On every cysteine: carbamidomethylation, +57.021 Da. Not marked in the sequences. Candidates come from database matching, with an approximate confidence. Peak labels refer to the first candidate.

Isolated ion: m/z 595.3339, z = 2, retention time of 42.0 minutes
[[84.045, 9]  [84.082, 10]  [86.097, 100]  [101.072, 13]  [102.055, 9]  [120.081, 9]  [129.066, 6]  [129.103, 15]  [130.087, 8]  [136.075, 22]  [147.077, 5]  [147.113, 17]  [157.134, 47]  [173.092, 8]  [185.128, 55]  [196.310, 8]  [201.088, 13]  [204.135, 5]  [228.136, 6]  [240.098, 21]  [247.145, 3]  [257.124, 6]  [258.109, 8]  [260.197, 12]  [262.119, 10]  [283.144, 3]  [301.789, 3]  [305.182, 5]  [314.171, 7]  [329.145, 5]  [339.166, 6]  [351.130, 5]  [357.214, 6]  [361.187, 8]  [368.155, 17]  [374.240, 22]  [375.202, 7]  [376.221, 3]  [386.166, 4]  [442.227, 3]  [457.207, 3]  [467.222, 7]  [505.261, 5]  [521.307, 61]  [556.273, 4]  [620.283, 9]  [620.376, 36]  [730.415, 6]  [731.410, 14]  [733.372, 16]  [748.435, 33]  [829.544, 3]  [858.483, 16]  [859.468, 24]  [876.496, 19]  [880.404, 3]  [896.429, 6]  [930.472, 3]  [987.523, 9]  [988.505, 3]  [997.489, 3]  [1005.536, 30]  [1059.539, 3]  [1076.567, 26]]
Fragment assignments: 84.045 (imm. E-H2O) | 84.082 (imm. K-NH3) | 86.097 (imm. L/I) | 101.072 (imm. Q) | 102.055 (imm. E) | 120.081 (imm. F) | 129.103 (y1-H2O) | 130.087 (y1-NH3) | 147.113 (y1) | 157.134 (a2) | 173.092 (int. AE-CO) | 185.128 (b2) | 201.088 (int. AE) | 228.136 (int. QV) | 240.098 (int. EQ-H2O) | 247.145 (int. VF) | 257.124 (int. QQ) | 258.109 (int. EQ) | 260.197 (y2) | 262.119 (int. FN) | 314.171 (b3) | 329.145 (int. AEQ) | 357.214 (y3-NH3) | 361.187 (int. VFN) | 368.155 (int. EQQ-H2O) | 374.240 (y3) | 375.202 (int. QVF) | 386.166 (int. EQQ) | 442.227 (b4) | 457.207 (int. AEQQ) | 521.307 (y4) | 620.376 (y5) | 731.410 (y6-NH3) | 748.435 (y6) | 859.468 (y7-NH3) | 876.496 (y7) | 930.472 (b8) | 987.523 (y8-H2O) | 988.505 (y8-NH3) | 1005.536 (y8) | 1059.539 (y9-NH3) | 1076.567 (y9)
Hits:
1) IAEQQVFNIK | 99%
Calculated monoisotopic mass: 1188.6503 Da
Precursor mass error: +2.5 ppm
Bond coverage: 9 of 9
Looks chimeric with: KVFVQANTYLDEATGK, charge 3, m/z 595.31; its peaks: 204.135 (y2) | 305.182 (y3) | 376.221 (y4) | 505.261 (y5) | 733.372 (y7) | 896.429 (y8) | 997.489 (y9)

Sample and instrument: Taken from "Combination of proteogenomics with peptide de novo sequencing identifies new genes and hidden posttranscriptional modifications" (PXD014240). The specimen is from Sordaria macrospora. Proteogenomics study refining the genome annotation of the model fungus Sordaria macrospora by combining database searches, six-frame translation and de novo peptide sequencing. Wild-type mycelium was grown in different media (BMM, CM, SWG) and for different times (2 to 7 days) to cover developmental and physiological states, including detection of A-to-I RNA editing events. Experimental condition: strain: R19027 (wild type); genotype: wild type; genome: PRJNA391581; material: mycelium; time: 7 days; medium: BMM liquid medium; method: trypsin digestion, pH 8. The proteins were cleaved with trypsin.